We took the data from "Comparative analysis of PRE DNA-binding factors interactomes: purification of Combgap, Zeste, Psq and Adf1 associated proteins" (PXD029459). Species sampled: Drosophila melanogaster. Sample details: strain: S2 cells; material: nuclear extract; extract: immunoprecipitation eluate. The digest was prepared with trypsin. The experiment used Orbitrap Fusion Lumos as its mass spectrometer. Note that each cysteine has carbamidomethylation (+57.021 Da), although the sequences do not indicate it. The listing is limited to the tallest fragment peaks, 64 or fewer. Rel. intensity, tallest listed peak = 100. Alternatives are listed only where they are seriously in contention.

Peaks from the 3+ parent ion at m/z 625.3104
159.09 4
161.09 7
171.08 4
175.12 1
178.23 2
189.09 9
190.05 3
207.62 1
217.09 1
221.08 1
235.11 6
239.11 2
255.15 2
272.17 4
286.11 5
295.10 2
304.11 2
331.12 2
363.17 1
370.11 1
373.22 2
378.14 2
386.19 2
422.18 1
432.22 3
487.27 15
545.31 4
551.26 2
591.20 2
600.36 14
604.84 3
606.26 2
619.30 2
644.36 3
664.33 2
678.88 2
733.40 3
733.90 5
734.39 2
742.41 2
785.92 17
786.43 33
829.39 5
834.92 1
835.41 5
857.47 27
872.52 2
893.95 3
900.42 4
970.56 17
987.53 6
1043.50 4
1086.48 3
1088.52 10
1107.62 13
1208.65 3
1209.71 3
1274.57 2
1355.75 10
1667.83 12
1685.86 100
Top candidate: STDSQFTHLAWINTPR (confidence 99%)
PTMs: none
Formula: C83H124N24O26
Precursor error: -1.3 ppm
Intensity explained: 81%
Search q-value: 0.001
Peptide ends: one end was not made by the enzyme
Residues the ladder does not order: none
Labelled peaks: 159.09 [immonium W]; 161.09 [a2]; 171.08 [b2-H2O]; 175.12 [y1]; 189.09 [b2]; 255.15 [y2-NH3]; 272.17 [y2]; 286.11 [b3-H2O]; 304.11 [b3]; 373.22 [y3]; 487.27 [y4]; 545.31 [y9-H2O²⁺]; 600.36 [y5]; 604.84 [y10²⁺]; 619.30 [precursor-H2O³⁺]; 733.40 [y12-H2O²⁺]; 733.90 [y12-NH3²⁺]; 742.41 [y12²⁺]; 785.92 [y13²⁺]; 786.43 [y6]; 834.92 [y14-NH3²⁺]; 857.47 [y7]; 893.95 [y15²⁺]; 970.56 [y8]; 1088.52 [b10]; 1107.62 [y9]; 1208.65 [y10]; 1274.57 [b11]; 1355.75 [y11]; 1667.83 [y14-H2O]; 1685.86 [y14]